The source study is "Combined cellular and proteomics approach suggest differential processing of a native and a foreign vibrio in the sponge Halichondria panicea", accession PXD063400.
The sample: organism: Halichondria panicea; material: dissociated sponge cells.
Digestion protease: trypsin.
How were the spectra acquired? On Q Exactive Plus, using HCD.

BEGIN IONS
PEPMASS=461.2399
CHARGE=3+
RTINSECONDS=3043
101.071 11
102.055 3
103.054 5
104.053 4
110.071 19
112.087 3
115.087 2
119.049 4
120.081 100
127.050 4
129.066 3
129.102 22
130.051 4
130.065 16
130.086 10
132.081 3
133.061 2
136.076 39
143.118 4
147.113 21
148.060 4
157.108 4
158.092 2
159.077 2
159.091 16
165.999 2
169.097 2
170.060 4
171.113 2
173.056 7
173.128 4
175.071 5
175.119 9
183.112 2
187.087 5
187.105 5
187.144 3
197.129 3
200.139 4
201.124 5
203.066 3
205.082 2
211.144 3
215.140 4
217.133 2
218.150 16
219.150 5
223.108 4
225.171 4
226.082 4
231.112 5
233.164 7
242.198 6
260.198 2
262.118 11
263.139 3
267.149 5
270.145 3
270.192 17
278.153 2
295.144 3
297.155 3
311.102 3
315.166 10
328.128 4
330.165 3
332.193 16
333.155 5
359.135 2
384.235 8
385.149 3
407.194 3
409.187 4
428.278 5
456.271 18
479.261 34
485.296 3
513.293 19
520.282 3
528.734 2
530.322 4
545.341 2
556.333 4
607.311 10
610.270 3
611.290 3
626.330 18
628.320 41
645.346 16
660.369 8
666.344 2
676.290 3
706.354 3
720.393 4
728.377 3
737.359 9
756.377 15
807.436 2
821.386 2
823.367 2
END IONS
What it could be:
#1 RLWGENFFNAK, confident
Calculated mass: 1380.6939 Da; Matched intensity: 50%; Cleavages seen: 8 of 10; Order taken from the database: R1-L2, E5-N6
Ion assignments:
Imm-F 120.081
y4+ 479.261
y1-H2O+ 129.102
y1+ 147.113
b4+ 513.293
y5+ 626.330
b3+ 456.271
b2+ 270.192
y3+ 332.193
Imm-W 159.091
y2+ 218.150
b6+ 756.377
int NF 262.118
y1-NH3+ 130.086
y3-NH3+ 315.166
a2+ 242.198
int FF-CO 267.149
y2-NH3+ 201.124
a3+ 428.278
int FNA 333.155
int NFF 409.187
y2-H2O+ 200.139
Imm-R-NH3 112.087
int FF 295.144
a4+ 485.296
Imm-E 102.055